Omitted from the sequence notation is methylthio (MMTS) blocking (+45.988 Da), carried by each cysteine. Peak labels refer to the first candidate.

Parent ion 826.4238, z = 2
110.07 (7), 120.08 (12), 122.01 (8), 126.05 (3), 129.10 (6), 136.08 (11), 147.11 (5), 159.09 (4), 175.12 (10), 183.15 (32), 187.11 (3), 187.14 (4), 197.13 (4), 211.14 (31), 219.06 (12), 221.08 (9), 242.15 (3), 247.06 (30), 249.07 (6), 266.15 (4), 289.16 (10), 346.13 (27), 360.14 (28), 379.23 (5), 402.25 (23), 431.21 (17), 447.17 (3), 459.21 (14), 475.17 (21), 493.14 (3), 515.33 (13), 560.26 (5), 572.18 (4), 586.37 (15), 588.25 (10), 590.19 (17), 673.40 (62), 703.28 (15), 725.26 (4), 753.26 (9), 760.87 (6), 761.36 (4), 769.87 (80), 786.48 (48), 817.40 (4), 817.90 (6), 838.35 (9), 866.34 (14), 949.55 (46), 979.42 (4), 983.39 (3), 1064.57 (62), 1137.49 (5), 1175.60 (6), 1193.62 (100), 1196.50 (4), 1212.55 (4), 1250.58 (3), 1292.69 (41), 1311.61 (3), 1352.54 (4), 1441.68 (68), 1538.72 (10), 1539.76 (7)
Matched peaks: 175.12 y1 | 289.16 y2 | 402.25 y3 | 515.33 y4 | 586.37 y5 | 673.40 y6 | 786.48 y7 | 949.55 y8 | 1064.57 y9 | 1193.62 y10 | 1292.69 y11 | 1441.68 y12 | 1538.72 y13 | 769.87 y13²⁺ | 211.14 b2 | 360.14 b3 | 459.21 b4 | 588.25 b5 | 703.28 b6 | 866.34 b7 | 979.42 b8 | 1137.49 b10 | 1250.58 b11 | 1175.60 y10-H2O | 760.87 y13-H2O²⁺ | 761.36 y13-NH3²⁺ | 183.15 a2 | 431.21 a4 | 560.26 a5 | 838.35 a7 | 817.40 precursor-H2O²⁺ | 817.90 precursor-NH3²⁺ | 219.06 int. PC-CO | 221.08 int. CV-CO | 247.06 int. PC | 249.07 int. CV | 346.13 int. PCV | 475.17 int. PCVE | 493.14 int. CVED | 590.19 int. PCVED | 753.26 int. PCVEDY | 136.08 immonium Y
Top hit: LPCVEDYLSAILNR (highly likely, 90%)
Theoretical neutral mass: 1650.8109 Da | Error: +13.4 ppm | Intensity explained: 90% | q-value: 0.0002 | Protein match: Albumin (Alb, P02770) | Position in protein: 470-483 | Species: Rattus norvegicus

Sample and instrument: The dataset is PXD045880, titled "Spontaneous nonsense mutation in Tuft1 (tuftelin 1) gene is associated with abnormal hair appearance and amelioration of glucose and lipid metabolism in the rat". Organism of origin: Rattus norvegicus. The sample: strain: BXH6 recombinant inbred; material: liver; genotype: wild type. The proteins had been digested by trypsin. The spectra come from Orbitrap Exploris 480, and fragmentation was by HCD.